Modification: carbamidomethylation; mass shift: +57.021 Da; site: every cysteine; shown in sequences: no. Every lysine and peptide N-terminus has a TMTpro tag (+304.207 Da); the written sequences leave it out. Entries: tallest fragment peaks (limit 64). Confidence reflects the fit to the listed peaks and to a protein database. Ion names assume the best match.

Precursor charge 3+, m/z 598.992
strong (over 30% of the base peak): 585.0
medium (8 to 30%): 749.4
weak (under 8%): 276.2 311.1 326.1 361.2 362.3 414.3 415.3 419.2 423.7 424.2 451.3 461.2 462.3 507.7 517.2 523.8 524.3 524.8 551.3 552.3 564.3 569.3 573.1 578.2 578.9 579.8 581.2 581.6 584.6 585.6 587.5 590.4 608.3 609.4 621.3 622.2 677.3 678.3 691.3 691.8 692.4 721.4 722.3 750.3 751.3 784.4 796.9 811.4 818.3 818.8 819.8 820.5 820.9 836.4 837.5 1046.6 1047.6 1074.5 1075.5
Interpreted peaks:
414.3  y4
551.3  y5 +H
608.3  y6 +G
836.4  y8 +DL
1046.6  y10 +PL
524.3  y10++
461.2  b2 +GV
621.3  b3 +C
749.4  b4 +Q
691.3  b10++
578.9  y11-H2O++
585.0  b8-H2O++
415.3  y4 iso1
462.3  b2 iso1
609.4  y6 iso1
622.2  b3 iso1
750.3  b4 iso1
Sequence: GVCQPLDLGHPAAR
Posterior probability: 0.99
Modified residues: only the fixed ones | Monoisotopic mass: 1793.9531 Da | Matched intensity: 64% | Bonds covered: 7 of 13 | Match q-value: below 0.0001 | Protein: Siderophore biosynthesis non-ribosomal peptide synthetase modules (KY5_3423, A0A291Q9R1) | Precursor neutral mass: 1793.954 Da

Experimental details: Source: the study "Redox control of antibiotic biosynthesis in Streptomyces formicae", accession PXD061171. Material from Streptomyces formicae was analysed. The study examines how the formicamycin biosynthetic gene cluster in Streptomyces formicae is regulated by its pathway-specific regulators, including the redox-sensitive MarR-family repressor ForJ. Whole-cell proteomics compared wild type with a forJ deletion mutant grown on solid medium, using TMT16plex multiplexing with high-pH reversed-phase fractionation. Sample details: material: whole-cell biomass; medium: SFM agar; time: 5 days growth. Enzymatic digestion was performed using trypsin. Run on Orbitrap Eclipse, fragmented with CID. Expect fragment mass errors of up to 0.5 m/z.